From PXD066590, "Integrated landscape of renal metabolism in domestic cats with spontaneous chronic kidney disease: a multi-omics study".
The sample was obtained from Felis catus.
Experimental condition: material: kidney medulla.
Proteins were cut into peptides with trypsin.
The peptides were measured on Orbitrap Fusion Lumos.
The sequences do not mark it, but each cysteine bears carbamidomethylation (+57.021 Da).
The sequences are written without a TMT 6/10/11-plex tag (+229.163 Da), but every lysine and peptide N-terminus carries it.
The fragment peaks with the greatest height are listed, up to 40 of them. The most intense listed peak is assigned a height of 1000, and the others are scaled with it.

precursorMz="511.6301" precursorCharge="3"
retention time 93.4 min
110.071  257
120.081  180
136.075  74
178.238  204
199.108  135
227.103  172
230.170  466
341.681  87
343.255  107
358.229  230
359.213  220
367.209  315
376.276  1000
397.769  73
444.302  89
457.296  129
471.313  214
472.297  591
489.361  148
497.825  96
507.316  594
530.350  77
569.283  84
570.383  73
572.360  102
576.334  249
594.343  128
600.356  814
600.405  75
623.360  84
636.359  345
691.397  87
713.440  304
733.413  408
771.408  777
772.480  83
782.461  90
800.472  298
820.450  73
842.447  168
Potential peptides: {"AGLELSPEMK": "99%"}
Modified residues: only the fixed ones | Chemical formula: C62[13C]8H119N13[15N]2O20S | Backbone bonds with an ion: 8 of 9 | Species: Felis catus | Neutral mass: 1531.868 Da | Order taken from the database: A1-G2
Peak labels: 199.11 = internal PE-CO | 227.10 = internal PE | 230.17 = whole tag | 358.23 = b2 | 367.21 = y4^2+ | 376.28 = y1 | 471.31 = b3 | 507.32 = y2 | 572.36 = a4 | 600.36 = b4 | 636.36 = y3 | 713.44 = b5 | 733.41 = y4 | 772.48 = a6 | 782.46 = b6-H2O | 800.47 = b6 | 820.45 = y5